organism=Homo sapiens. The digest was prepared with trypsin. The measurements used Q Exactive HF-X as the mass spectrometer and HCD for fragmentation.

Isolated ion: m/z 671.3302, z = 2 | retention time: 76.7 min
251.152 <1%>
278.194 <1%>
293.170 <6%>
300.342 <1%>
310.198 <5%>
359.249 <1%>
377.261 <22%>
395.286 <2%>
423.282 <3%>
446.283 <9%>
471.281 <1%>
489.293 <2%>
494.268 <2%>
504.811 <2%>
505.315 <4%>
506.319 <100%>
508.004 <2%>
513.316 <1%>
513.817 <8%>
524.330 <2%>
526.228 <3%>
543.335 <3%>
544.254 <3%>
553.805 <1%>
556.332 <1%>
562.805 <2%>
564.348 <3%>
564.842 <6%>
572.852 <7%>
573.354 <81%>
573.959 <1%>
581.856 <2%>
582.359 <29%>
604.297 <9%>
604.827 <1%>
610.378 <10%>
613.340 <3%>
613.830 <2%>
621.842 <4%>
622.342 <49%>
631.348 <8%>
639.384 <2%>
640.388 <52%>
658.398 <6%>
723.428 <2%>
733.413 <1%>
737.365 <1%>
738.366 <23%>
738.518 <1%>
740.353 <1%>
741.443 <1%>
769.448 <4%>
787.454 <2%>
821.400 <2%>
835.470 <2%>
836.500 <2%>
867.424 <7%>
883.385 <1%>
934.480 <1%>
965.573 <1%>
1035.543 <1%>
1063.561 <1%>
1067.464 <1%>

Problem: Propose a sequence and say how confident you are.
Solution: FR[Label:13C(6)]LT[Phospho]PPS[Phospho]PVR[Label:13C(6)]
How sure: 0.99

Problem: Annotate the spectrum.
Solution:
* 377.261 = y3
* 544.254 = y4
* 738.366 = y6
* 310.198 = b2
* 423.282 = b3
* 604.297 = b4
* 359.249 = y3-H2O
* 446.283 = y4-H3PO4
* 543.335 = y5-H3PO4
* 640.388 = y6-H3PO4
* 821.400 = y7-H3PO4
* 934.480 = y8-H3PO4
* 293.170 = b2-NH3
* 506.319 = b4-H3PO4
* 867.424 = b7-H3PO4
* 395.286 = a3
* 622.342 = p-H3PO4++

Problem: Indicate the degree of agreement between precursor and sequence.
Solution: Using the theoretical m/z of 671.3296, one obtains an error of +0.9 ppm.

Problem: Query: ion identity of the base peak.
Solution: Ion b4-H3PO4 is the peak at m/z 506.319: the first 4 residues (FRLT), charge 1+ after loss of phosphoric acid.